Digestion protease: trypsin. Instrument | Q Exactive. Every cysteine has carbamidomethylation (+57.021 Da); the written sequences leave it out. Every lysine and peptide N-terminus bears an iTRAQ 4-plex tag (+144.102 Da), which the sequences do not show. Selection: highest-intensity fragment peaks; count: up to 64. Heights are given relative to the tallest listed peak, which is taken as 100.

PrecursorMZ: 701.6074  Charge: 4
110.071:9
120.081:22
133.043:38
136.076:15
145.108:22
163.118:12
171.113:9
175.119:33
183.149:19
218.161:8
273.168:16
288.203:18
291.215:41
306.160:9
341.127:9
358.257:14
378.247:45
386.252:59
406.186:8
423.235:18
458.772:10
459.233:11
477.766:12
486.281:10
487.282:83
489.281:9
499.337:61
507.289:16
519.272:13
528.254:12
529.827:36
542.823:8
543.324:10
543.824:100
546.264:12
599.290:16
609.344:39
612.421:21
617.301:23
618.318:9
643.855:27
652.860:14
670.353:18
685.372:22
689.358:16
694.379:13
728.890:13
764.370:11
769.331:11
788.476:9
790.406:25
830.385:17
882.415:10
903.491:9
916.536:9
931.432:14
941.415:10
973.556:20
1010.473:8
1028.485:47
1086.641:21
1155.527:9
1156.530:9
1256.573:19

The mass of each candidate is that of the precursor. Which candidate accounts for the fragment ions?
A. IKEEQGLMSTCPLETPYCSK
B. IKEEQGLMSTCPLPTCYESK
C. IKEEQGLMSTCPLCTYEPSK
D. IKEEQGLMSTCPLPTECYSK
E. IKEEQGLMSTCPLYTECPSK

B - IKEEQGLMSTCPLPTCYESK.

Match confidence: almost certain
Peak assignments:
m/z 543.82: b(7)²⁺
m/z 487.28: b(6)²⁺
m/z 1028.49: y(7)
m/z 378.25: y(2)
m/z 291.22: y(1)
m/z 609.34: b(8)²⁺
m/z 133.04: C(cam) immonium
m/z 643.86: b(9)-H2O²⁺
m/z 145.11: intact tag
m/z 1086.64: b(7)
m/z 973.56: b(6)
m/z 670.35: y(4)
m/z 830.39: y(5)
m/z 507.29: y(3)
m/z 136.08: Y immonium
m/z 652.86: b(9)²⁺
m/z 931.43: y(6)
m/z 694.38: b(10)-H2O²⁺
m/z 458.77: b(5)²⁺
m/z 489.28: y(3)-H2O
m/z 916.54: b(5)
m/z 171.11: internal GL
m/z 788.48: b(4)
m/z 1010.47: y(7)-H2O